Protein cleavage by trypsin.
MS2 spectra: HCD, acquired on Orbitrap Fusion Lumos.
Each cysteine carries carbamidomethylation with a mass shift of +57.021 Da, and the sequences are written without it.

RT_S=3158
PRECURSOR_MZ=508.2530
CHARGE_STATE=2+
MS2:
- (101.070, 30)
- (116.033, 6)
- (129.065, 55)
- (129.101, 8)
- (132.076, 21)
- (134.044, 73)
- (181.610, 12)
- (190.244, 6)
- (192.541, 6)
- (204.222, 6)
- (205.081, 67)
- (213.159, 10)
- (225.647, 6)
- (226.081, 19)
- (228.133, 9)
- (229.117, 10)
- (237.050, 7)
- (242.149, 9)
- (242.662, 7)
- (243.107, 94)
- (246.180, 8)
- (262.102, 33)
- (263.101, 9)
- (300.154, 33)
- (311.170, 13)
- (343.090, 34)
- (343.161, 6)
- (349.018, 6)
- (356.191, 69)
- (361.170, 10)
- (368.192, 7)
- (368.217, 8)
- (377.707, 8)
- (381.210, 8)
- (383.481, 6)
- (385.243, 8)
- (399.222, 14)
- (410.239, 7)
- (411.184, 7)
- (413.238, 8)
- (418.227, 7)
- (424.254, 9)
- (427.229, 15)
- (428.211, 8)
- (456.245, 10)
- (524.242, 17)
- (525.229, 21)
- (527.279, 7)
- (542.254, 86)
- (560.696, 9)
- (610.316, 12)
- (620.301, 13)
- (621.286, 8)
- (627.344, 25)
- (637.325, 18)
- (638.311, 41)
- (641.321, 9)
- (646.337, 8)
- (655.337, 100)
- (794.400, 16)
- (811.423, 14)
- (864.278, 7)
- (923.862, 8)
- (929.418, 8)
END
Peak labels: 134.04 y1, 205.08 y2, 262.10 y3, 361.17 y4, 243.11 b2, 356.19 b3, 427.23 b4, 542.25 b5, 655.34 b6, 811.42 b8, 116.03 y1-H2O, 343.16 y4-H2O, 456.25 y5-H2O, 226.08 b2-NH3, 524.24 b5-H2O, 525.23 b5-NH3, 637.33 b6-H2O, 638.31 b6-NH3, 794.40 b8-NH3, 627.34 a6, 129.07 internal GA, 213.16 internal LV, 228.13 internal VGA, 229.12 internal DL, 242.15 internal QI, 300.15 internal IAD, 399.22 internal ADLV, 413.24 internal IADL, 428.21 internal QIAD, 101.07 immonium Q
First choice: NQIADLVGAD (secure, 99%)
Elemental formula: C42H70N12O17
Mass error: -6.6 ppm
Share of listed intensity explained: 75%
Precursor neutral mass: 1014.491 Da
Specificity: one end was not made by the enzyme
Stretches of unproven order: N1-Q2